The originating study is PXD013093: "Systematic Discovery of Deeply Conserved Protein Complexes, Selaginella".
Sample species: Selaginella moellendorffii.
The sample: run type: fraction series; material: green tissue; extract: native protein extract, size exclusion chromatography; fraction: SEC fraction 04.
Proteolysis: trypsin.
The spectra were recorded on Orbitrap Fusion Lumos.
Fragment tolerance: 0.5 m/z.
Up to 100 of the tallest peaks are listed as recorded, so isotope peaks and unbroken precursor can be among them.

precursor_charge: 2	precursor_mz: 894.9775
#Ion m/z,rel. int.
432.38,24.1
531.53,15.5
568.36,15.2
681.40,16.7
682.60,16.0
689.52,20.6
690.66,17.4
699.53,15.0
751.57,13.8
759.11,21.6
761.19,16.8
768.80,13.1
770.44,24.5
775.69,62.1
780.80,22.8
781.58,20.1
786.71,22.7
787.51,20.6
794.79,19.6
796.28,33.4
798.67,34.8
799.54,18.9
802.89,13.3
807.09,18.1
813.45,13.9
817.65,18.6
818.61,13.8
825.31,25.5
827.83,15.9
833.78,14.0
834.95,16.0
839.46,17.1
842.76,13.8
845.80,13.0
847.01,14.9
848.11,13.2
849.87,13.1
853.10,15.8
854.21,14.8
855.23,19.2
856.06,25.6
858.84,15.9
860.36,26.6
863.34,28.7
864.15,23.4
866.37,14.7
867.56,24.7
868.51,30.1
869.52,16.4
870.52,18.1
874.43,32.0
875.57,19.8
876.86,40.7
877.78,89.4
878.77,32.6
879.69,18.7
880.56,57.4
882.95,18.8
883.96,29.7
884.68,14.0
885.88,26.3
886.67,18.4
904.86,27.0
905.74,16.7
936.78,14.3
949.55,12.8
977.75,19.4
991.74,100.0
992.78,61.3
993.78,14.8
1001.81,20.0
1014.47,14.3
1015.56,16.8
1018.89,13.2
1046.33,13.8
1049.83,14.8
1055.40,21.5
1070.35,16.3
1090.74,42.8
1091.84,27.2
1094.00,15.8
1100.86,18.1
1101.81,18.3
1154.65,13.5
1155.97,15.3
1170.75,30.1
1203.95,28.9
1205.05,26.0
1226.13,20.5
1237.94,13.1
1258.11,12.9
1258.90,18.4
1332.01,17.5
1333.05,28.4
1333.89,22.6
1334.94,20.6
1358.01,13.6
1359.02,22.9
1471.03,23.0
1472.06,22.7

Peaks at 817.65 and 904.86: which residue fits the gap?
Delta = 87.21; match: serine (S) (residue mass 87.03).

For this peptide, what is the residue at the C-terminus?
That is arginine (R).

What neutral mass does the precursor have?
Taking the proton mass 1.00728 off the m/z and then multiplying by 2 gives 1787.940 Da.

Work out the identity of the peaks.
y4 at 432.38; y5 at 531.53; b6-H2O at 568.36; y7 at 689.52; b7 at 699.53; b8-H2O at 780.80; b8 at 798.67; b8 iso1 at 799.54; y8 at 817.65; y9 at 904.86; y9 iso1 at 905.74; y10 at 991.74; y10 iso1 at 992.78; y11 at 1090.74; y11 iso1 at 1091.84; b11 at 1100.86; b12-NH3 at 1170.75; y12 at 1203.95; y12 iso1 at 1205.05; b13 at 1258.90; y14 at 1332.01; b14 at 1358.01; b15 at 1471.03; b15 iso1 at 1472.06

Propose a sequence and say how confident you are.
  ESQIGALVSSQSAVISGR | 99%

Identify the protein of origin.
NAD(P)H-hydrate epimerase (SELMODRAFT_159735, D8SZQ0), residues 375 to 392; it is shared, with other genes numbering 1.

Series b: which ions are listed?
b7, b8, b11, b13, b14 and b15.